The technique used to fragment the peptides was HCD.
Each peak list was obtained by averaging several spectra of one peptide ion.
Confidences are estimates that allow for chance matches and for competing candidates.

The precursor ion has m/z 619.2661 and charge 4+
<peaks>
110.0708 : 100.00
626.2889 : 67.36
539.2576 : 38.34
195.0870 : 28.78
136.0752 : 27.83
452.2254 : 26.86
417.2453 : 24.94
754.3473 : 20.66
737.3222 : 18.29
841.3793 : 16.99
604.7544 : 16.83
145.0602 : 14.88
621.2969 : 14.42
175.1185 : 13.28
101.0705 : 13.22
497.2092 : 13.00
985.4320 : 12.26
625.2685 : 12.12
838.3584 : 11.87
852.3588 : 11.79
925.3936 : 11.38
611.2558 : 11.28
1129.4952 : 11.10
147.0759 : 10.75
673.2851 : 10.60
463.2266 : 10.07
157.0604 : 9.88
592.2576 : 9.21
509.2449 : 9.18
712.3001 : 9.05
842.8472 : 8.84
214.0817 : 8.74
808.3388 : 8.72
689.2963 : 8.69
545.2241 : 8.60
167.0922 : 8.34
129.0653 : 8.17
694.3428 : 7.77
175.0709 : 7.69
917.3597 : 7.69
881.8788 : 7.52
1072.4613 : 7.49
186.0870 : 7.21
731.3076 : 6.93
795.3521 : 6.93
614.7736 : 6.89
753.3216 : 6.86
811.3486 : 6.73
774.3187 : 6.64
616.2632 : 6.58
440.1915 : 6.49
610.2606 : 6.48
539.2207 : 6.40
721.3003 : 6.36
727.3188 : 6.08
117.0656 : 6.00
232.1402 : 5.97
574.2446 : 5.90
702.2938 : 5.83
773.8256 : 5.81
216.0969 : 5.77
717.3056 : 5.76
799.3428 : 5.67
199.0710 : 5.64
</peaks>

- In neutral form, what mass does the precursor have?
  From (m/z − 1.00728) × 4 we get 2473.035 Da.

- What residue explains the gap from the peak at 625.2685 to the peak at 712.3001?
  Delta = 87.0316; match: serine (S) (residue mass 87.0320).

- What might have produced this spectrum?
  HGASSGQSSSHGQHGSGSSQSSGYGR, probability 99%

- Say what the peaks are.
  175.1185 -> y1+, 232.1402 -> y2+, 452.2254 -> y4+, 539.2576 -> y5+, 626.2889 -> y6+, 754.3473 -> y7+, 841.3793 -> y8+, 985.4320 -> y10+, 1072.4613 -> y11+, 1129.4952 -> y12+, 838.3584 -> y17++, 881.8788 -> y18++, 925.3936 -> y19++, 195.0870 -> b2+, 440.1915 -> b5+, 497.2092 -> b6+, 625.2685 -> b7+, 712.3001 -> b8+, 604.7544 -> b13++, 673.2851 -> b14++, 773.8256 -> b17++, 545.2241 -> b18+++, 574.2446 -> b19+++, 737.3222 -> y7-NH3+, 689.2963 -> y14-NH3++, 717.3056 -> y15-H2O++, 808.3388 -> b18-H2O++, 167.0922 -> a2+, 117.0656 -> int SG-CO, 129.0653 -> int GA, 145.0602 -> int SG, 147.0759 -> int SS-CO, 157.0604 -> int SS-H2O, 175.0709 -> int SS, 186.0870 -> int GQ, 216.0969 -> int QS, 101.0705 -> Imm-Q, 110.0708 -> Imm-H, 136.0752 -> Imm-Y, 774.3187 -> b17++ M+1

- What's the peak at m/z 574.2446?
  m/z 574.2446 represents b19+++, namely the first 19 residues (HGASSGQSSSHGQHGSGSS), charge 3+.

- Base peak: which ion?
  That's Imm-H at m/z 110.0708, in other words the immonium ion of histidine.

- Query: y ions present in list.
  y1, y2, y4, y5, y6, y7, y8, y10, y11, y12, y17, y18 and y19.

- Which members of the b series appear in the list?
  b2, b5, b6, b7, b8, b13, b14, b17, b18 and b19.